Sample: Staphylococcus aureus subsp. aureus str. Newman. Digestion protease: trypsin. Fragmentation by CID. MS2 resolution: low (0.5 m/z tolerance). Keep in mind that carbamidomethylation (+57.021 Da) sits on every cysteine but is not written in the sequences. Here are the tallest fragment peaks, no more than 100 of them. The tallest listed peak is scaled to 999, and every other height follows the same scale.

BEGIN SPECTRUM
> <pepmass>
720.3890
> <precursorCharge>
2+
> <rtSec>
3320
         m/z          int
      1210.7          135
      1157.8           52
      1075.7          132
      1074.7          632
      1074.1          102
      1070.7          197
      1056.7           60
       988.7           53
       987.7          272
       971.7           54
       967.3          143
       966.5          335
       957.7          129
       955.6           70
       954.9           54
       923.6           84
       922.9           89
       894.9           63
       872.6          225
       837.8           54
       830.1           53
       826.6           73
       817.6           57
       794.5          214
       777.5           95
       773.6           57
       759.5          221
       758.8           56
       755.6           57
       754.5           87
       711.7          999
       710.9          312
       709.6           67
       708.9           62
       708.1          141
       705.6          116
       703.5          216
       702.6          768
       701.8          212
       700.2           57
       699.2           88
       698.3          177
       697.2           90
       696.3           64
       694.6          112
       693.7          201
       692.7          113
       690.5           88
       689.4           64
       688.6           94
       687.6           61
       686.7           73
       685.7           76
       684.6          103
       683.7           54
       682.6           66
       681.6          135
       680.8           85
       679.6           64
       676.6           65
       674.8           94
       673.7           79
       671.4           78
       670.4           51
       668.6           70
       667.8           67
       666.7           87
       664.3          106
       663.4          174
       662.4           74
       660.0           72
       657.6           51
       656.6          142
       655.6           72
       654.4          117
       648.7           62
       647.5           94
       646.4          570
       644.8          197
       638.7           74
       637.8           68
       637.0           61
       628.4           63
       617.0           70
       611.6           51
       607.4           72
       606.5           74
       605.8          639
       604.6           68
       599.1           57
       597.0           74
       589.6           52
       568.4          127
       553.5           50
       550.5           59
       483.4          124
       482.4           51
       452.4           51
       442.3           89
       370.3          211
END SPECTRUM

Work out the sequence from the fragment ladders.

The precursor has m/z 720.3890 and charge 2+, which gives a neutral mass of 1438.763 Da.

y series, read from the C-terminus, starting from water plus a proton (19.018):
y? 370.3: +351.3 = a gap, left open
y? 483.4: +113.1 = L/I
y? 646.4: +163.0 = Y
y? 759.5: +113.1 = L/I
y? 872.6: +113.1 = L/I
y? 987.7: +115.1 = D
y? 1074.7: +87.0 = S
y? 1210.7: +136.0 = a gap, left open
MH+ minus the last y ion: 229.1 = a gap consistent with D + N, or K/Q + T

b ions: N-terminus first, starting mass one proton (1.007):
b? 568.4: +567.4 = a gap, left open
b? 681.6: +113.2 = L/I
b? 794.5: +112.9 = L/I
b? 957.7: +163.2 = Y
b? 1070.7: +113.0 = L/I
b? 1157.8: +87.1 = S
From the last b ion to the whole peptide (MH+, less water): 264.0 = a gap consistent with T + Y

Result: [229.1][136.0]SDLLYLS[264.0], incomplete where a mass is shown. Read L as L or I.

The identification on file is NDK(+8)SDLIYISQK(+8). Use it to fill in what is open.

229.1 Da is ND, whose residues add up to 229.070.
136.0 Da is K(+8), whose residues add up to 136.109.
264.0 Da is QK(+8), whose residues add up to 264.168.
Its calculated mass is 1438.764 Da, and the precursor gives 1438.763.

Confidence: 99%
Explained peaks:
y3	370.3
y4	483.4
y5	646.4
y6	759.5
y7	872.6
y8	987.7
y9	1074.7
y10	1210.7
y10^2+	605.8
b5	568.4
b6	681.6
b7	794.5
b8	957.7
b9	1070.7
b10	1157.8
y5-18	628.4
y9-18	1056.7
b5-18	550.5
b7-17	777.5
b6-18 or y11^2+	663.4
p-18^2+	711.7
y5 iso1	647.5
b6 iso1	682.6
y8 iso1	988.7
y9 iso1	1075.7